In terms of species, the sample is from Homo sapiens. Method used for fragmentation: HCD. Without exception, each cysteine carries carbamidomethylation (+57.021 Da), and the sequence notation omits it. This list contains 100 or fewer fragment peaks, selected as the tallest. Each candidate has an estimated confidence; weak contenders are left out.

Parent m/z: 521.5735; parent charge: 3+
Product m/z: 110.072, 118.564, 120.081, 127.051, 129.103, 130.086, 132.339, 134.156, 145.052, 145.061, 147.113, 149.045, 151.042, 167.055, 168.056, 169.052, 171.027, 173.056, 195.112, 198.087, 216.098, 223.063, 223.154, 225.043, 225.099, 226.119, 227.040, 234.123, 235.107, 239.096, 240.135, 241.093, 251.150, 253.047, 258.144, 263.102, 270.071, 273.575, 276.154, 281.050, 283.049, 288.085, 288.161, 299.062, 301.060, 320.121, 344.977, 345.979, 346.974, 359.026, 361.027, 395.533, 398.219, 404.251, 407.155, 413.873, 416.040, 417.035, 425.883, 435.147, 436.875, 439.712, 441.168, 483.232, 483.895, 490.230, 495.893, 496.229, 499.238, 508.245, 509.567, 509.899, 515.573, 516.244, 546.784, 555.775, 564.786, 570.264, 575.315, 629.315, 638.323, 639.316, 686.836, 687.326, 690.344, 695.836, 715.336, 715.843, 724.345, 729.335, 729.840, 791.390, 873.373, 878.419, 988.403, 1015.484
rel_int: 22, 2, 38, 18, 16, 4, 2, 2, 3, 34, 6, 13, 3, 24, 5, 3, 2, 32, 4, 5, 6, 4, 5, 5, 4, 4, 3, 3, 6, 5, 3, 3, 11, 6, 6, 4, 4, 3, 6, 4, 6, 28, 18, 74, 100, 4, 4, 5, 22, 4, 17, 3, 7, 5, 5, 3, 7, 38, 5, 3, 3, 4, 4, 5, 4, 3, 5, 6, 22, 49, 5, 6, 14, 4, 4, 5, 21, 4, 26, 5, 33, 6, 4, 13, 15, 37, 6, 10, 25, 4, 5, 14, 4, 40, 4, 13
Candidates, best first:
1. DGDFLHSTN[Deamidated]GNKEK [99%]
Modified residues: deamidation on N9
Molecular formula: C65H99N19O26
Intensity explained: 56%
Source protein: Ceramide transfer protein (CERT1, Q9Y5P4)
Position in protein: 213-226
Peaks accounted for: imm H at 110.072 | imm F at 120.081 | y1-18 at 129.103 | y1-17 at 130.086 | a2 at 145.061 | y1 at 147.113 | b2 at 173.056 | int LH-28 at 223.154 | int HS at 225.099 | int DF-28 at 235.107 | int LH at 251.150 | y2-18 at 258.144 | int DF at 263.102 | b3-18 at 270.071 | y2 at 276.154 | b3 at 288.085 | y5^2 at 288.161 | int FLH at 398.219 | y3 at 404.251 | a4 at 407.155 | y11^3 at 425.883 | b4 at 435.147 | y8^2 at 439.712 | y13^3 at 483.232 | y9-18^2 at 499.238 | y9^2 at 508.245 | prec-18^3 at 515.573 | y10-18^2 at 555.775 | y10^2 at 564.786 | y5 at 575.315 | y11-18^2 at 629.315 | y11^2 at 638.323 | y12-18^2 at 686.836 | y12-17^2 at 687.326 | y6 at 690.344 | y12^2 at 695.836 | y13-18^2 at 715.336 | y13^2 at 724.345 | y7 at 791.390 | b8 at 873.373 | y8 at 878.419 | b9 at 988.403 | y9 at 1015.484